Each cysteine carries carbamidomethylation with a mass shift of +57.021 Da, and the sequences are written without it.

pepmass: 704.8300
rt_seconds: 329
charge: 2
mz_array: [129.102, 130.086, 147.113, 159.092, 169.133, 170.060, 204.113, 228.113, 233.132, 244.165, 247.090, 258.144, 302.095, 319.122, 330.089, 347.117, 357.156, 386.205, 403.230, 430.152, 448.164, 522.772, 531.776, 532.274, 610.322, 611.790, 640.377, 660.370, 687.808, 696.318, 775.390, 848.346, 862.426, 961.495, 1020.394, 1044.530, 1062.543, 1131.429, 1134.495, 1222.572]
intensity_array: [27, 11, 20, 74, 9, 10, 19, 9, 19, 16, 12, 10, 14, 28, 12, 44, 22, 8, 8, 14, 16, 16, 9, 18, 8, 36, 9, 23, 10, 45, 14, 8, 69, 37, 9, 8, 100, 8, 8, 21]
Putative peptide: WCTVSDKEQQK
Estimated confidence: 99%
Close rivals: n/a
PTMs: only the fixed ones
Precursor error: +0.1 ppm
Explained intensity: 77%
Bonds covered: 10 of 10
Measured neutral mass: 1407.645 Da
Labelled peaks:
mz,ion
147.113,y1+ +K
403.230,y3+ +QQ
532.274,y4+ +E
660.370,y5+ +K
775.390,y6+ +D
862.426,y7+ +S
961.495,y8+ +V
1062.543,y9+ +T
531.776,y9++
1222.572,y10+ +C
611.790,y10++
347.117,b2+ +WC
448.164,b3+ +T
1134.495,b9+
129.102,y1-H2O+
130.086,y1-NH3+
258.144,y2-NH3+
386.205,y3-NH3+
1044.530,y9-H2O+
522.772,y9-H2O++
430.152,b3-H2O+
319.122,a2+
696.318,prec-NH3++
159.092,imm W

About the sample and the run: The peptides result from digestion with trypsin. Acquired with HCD fragmentation.